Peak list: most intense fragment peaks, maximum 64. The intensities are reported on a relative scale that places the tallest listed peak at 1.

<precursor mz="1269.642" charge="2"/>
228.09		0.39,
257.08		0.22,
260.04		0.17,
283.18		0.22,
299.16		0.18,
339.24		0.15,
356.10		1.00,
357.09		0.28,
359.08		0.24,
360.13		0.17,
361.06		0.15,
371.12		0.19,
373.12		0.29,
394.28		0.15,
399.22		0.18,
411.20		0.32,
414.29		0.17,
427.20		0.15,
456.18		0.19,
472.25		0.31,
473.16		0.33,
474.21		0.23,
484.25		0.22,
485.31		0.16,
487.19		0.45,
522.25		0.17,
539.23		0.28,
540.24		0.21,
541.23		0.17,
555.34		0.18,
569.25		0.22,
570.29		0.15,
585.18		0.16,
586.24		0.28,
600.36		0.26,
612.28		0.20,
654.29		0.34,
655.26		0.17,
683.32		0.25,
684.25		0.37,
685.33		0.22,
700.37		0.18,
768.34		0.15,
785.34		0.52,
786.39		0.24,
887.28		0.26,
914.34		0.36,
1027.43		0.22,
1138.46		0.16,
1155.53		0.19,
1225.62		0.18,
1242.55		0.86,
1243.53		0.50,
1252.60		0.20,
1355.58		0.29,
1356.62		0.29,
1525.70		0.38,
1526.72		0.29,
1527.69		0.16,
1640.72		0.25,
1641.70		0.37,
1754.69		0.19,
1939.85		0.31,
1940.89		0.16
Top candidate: VQQMIGQIDGLISQLEMDQQAGK[Label:13C(6)15N(2)], high, 99%
Chemical formula: C100[13C]6H180N28[15N]2O37S2 | Monoisotopic mass: 2537.2709 Da | Matched intensity: 50% | Bond coverage: 15 of 22 | Source protein: Mitochondrial proton/calcium exchanger protein (LETM1, O95202) | Taxon: Homo sapiens
Peak identities:
228.09		0.39 <b2>,
257.08		0.22 <unknown>,
260.04		0.17 <unknown>,
283.18		0.22 <y3>,
299.16		0.18 <unknown>,
339.24		0.15 <b3-NH3>,
356.10		1.00 <b3>,
357.09		0.28 <b3 13C>,
359.08		0.24 <unknown>,
360.13		0.17 <unknown>,
361.06		0.15 <unknown>,
371.12		0.19 <unknown>,
373.12		0.29 <unknown>,
394.28		0.15 <unknown>,
399.22		0.18 <unknown>,
411.20		0.32 <y4>,
414.29		0.17 <unknown>,
427.20		0.15 <unknown>,
456.18		0.19 <unknown>,
472.25		0.31 <unknown>,
473.16		0.33 <unknown>,
474.21		0.23 <unknown>,
484.25		0.22 <unknown>,
485.31		0.16 <unknown>,
487.19		0.45 <b4>,
522.25		0.17 <y5-NH3>,
539.23		0.28 <y5>,
540.24		0.21 <unknown>,
541.23		0.17 <unknown>,
555.34		0.18 <unknown>,
569.25		0.22 <unknown>,
570.29		0.15 <unknown>,
585.18		0.16 <unknown>,
586.24		0.28 <unknown>,
600.36		0.26 <b5>,
612.28		0.20 <unknown>,
654.29		0.34 <y6>,
655.26		0.17 <y6 13C>,
683.32		0.25 <unknown>,
684.25		0.37 <unknown>,
685.33		0.22 <unknown>,
700.37		0.18 <unknown>,
768.34		0.15 <b7-NH3 or y7-NH3>,
785.34		0.52 <y7 or b7>,
786.39		0.24 <unknown>,
887.28		0.26 <unknown>,
914.34		0.36 <y8>,
1027.43		0.22 <y9>,
1138.46		0.16 <y10-NH3>,
1155.53		0.19 <y10>,
1225.62		0.18 <unknown>,
1242.55		0.86 <y11>,
1243.53		0.50 <y11 13C>,
1252.60		0.20 <unknown>,
1355.58		0.29 <y12>,
1356.62		0.29 <y12 13C>,
1525.70		0.38 <y14>,
1526.72		0.29 <y14 13C>,
1527.69		0.16 <unknown>,
1640.72		0.25 <y15>,
1641.70		0.37 <unknown>,
1754.69		0.19 <unknown>,
1939.85		0.31 <unknown>,
1940.89		0.16 <unknown>

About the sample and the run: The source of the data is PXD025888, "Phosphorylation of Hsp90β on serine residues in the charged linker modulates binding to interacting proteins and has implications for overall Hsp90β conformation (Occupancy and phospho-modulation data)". Sample origin: Homo sapiens. Spectrometer: Orbitrap Fusion. MS2 resolution: low (0.5 m/z tolerance).